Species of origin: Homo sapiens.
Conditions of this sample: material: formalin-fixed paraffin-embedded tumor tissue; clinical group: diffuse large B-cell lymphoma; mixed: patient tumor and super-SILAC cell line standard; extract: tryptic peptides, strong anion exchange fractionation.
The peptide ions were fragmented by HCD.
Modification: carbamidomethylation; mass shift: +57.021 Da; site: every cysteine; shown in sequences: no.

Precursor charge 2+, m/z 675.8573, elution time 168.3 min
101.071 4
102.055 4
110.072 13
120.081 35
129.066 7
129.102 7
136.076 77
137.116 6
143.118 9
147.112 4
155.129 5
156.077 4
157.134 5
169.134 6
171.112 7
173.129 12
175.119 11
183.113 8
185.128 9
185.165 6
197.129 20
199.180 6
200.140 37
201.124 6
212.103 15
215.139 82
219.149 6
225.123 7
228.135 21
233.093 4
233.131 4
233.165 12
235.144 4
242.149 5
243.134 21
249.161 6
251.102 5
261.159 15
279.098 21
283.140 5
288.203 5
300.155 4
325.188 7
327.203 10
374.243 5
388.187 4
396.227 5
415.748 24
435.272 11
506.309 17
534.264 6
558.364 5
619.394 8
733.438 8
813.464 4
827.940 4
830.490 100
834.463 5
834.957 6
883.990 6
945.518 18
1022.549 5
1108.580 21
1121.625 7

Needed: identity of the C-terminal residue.
That is arginine (R).

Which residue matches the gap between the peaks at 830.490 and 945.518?
Here the gap is 115.028, a match for aspartate (D) with its residue mass of 115.027.

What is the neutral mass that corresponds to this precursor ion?
1349.700 Da, where the mass equals 2 times (m/z − 1.00728).

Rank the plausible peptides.
* EIYDPNLAFLR - 0.99

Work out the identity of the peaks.
- a1, 102.055
- F immonium, 120.081
- Y immonium, 136.076
- LA-CO internal, 157.134
- y1, 175.119
- LA internal, 185.128
- NL-CO internal, 200.140
- PN internal, 212.103
- a2, 215.139
- b2-H2O, 225.123
- NL internal, 228.135
- FL-CO internal, 233.165
- b2, 243.134
- YD-CO internal, 251.102
- FL internal, 261.159
- YD internal, 279.098
- y2, 288.203
- PNL internal, 325.188
- b3-H2O, 388.187
- PNLA internal, 396.227
- y7++, 415.748
- y3, 435.272
- y4, 506.309
- y5, 619.394
- y6, 733.438
- y7-NH3, 813.464
- y7, 830.490
- y8, 945.518
- y9, 1108.580

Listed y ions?
y1, y2, y3, y4, y5, y6, y7, y8 and y9.

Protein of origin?
1-phosphatidylinositol 4,5-bisphosphate phosphodiesterase gamma-2 (PLCG2, P16885), residues 1123 to 1133.